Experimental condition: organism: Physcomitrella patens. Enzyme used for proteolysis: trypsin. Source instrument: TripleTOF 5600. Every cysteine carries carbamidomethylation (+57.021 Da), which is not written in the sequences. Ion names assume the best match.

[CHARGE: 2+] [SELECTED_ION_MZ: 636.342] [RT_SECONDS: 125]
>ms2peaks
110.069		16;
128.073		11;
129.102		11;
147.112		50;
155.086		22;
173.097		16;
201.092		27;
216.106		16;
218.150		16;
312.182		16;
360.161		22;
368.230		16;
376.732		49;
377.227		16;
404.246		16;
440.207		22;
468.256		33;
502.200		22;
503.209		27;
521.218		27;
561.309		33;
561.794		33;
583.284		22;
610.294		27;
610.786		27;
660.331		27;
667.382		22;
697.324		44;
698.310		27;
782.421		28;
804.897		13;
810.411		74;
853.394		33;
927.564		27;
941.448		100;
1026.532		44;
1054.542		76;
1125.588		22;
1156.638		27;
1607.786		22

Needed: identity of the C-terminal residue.
Lysine [K].

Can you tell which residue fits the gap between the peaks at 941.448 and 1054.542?
Difference 113.094, in line with leucine or isoleucine (L/I) (residue mass 113.084).

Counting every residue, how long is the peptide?
Length: 11 residues.

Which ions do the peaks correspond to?
147.112 -> y1, 218.150 -> y2, 1156.638 -> y10, 468.256 -> b4, 583.284 -> b5, 697.324 -> b6, 810.411 -> b7, 941.448 -> b8, 1054.542 -> b9, 129.102 -> y1-H2O

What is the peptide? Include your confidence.
DVRPDNIMIAK
Chance of being right: 0.99

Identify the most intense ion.
The annotation at m/z 941.448 is b8, which stands for the first 8 residues (DVRPDNIM), charge 1+.

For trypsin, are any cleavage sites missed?
None present.

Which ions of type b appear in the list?
b4, b5, b6, b7, b8 and b9.

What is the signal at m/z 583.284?
m/z: 583.284 | Ion: b5 | Description: the first 5 residues (DVRPD), charge 1+